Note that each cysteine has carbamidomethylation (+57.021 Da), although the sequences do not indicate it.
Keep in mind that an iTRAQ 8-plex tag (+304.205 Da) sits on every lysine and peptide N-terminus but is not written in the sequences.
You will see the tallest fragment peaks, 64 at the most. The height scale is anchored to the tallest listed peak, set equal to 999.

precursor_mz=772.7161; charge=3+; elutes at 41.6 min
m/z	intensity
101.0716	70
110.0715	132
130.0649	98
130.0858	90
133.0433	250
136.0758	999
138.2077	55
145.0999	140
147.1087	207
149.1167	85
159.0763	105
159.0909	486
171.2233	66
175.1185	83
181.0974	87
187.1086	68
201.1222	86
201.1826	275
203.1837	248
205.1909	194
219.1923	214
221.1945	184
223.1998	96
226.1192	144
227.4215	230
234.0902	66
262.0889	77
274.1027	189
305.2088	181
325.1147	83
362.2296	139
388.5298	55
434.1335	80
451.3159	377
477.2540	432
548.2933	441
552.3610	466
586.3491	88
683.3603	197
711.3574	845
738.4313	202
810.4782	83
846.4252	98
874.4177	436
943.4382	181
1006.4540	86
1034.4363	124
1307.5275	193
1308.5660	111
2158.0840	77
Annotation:
451.3159	y1+
552.3610	y2+
738.4313	y3+
362.2296	b1+
477.2540	b2+
548.2933	b3+
711.3574	b4+
874.4177	b5+
1034.4363	b6+
1307.5275	b9+
683.3603	a4+
846.4252	a5+
1006.4540	a6+
159.0763	int TG
201.1222	int VT
274.1027	int TGD
133.0433	imm C(cam)
136.0758	imm Y
159.0909	imm W
305.2088	tag ion
Likeliest peptide: GDAYYCTGDVTAWTK [99%]
Mods: only the fixed ones; Monoisotopic mass: 2315.1354 Da; Precursor error: -3.8 ppm; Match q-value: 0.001; Observed mass: 2315.126 Da; Stretches of unproven order: T7-D9, V10-A12

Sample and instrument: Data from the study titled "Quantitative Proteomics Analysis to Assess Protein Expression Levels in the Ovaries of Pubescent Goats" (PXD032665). The sample material stems from Capra hircus. The protease here was trypsin. Instrument = Q Exactive HF.